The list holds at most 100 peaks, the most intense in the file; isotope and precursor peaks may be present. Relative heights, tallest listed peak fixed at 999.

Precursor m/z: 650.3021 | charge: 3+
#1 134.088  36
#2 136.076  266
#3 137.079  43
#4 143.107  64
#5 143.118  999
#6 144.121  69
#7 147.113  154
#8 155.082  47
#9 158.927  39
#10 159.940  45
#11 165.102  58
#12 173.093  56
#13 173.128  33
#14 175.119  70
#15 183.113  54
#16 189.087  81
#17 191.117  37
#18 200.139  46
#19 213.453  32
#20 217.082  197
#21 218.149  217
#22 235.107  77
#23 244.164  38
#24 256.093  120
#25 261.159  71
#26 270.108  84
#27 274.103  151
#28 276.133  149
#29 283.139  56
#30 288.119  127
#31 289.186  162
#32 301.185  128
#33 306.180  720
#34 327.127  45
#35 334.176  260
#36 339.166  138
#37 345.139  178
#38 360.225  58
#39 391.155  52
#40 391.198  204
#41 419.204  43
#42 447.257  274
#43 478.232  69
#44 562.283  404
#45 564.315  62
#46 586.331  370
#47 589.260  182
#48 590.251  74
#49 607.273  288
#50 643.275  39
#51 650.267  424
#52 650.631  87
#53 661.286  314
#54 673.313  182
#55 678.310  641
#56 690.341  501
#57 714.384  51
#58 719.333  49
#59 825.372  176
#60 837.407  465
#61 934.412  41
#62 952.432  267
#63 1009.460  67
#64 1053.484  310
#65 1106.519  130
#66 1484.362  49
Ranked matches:
  (+57.02)-LYGSEAFATDFQDSAAAK | 0.75
Observed mass: 1947.884 Da
Annotated peaks:
- 136.076: imm. Y
- 137.079: imm. Y isotope
- 143.118: a1
- 144.121: a1 isotope
- 147.113: y1
- 155.082: internal AT-H2O
- 173.093: internal AT
- 189.087: internal SE-CO
- 200.139: y2-H2O
- 217.082: internal SE
- 218.149: y2
- 256.093: internal GSE-H2O
- 270.108: internal SEA-H2O
- 274.103: internal GSE
- 276.133: internal FQ
- 288.119: internal SEA
- 289.186: y3
- 306.180: a2
- 334.176: b2
- 345.139: internal GSEA
- 360.225: y4
- 391.198: b3
- 419.204: y8(2+)
- 447.257: y5
- 478.232: b4
- 562.283: y6
- 589.260: b5-H2O
- 607.273: b5
- 673.313: y7-NH3
- 678.310: b6
- 690.341: y7
- 825.372: b7
- 837.407: y8
- 952.432: y9
- 1053.484: y10
- 1106.519: y11-H2O

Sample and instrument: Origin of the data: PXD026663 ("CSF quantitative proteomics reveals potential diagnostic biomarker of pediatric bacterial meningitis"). Material from Homo sapiens was analysed. Sample conditions: material: cerebrospinal fluid. The peptides come from proteins digested with trypsin. Instrument = Q Exactive. Fragment peaks have been charge-reduced to 1+ wherever their charge could be determined.